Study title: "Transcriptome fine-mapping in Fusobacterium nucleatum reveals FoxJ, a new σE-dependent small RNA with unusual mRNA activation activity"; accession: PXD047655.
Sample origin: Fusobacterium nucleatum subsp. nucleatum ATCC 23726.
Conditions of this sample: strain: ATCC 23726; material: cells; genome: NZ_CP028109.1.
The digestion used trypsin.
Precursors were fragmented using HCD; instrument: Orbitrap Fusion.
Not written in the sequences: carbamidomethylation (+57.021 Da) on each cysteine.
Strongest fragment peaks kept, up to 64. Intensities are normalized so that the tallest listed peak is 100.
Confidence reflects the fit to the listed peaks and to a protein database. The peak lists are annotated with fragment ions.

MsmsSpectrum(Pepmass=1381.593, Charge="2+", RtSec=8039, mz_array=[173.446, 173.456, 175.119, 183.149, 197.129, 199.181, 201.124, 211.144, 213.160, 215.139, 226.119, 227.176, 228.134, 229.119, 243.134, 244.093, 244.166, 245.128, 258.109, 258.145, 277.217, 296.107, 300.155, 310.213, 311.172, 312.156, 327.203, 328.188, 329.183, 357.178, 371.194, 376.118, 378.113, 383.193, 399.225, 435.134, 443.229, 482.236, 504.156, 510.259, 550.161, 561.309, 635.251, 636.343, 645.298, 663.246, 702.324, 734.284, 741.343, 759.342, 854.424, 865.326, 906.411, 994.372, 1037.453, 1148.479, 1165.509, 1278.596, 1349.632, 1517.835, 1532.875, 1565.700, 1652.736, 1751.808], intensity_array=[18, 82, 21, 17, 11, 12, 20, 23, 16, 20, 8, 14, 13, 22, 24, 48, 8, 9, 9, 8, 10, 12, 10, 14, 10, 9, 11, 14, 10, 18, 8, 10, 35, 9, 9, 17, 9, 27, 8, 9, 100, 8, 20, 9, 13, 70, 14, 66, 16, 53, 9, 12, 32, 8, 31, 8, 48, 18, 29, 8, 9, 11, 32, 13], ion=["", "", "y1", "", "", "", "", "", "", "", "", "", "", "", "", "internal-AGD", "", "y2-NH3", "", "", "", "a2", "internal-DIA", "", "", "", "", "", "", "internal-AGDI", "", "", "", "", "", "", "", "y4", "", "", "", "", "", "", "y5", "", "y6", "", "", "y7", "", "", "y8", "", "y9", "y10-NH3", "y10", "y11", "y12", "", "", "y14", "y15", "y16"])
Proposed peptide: CYAGDIAMEVSSEAIQMFGGYGYSR (very high, 99%)
Modified residues: only the fixed ones
Explained intensity: 34%
Backbone bonds with an ion: 13 of 24
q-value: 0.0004
Protein match: Acyl-CoA dehydrogenase, C-terminal domain protein (acdA, D5REL3)
Location: 319-343
Protein's organism: Fusobacterium nucleatum
Precursor neutral mass: 2761.171 Da
Stretches of unproven order: C1-E9, S12-E13, G22-S24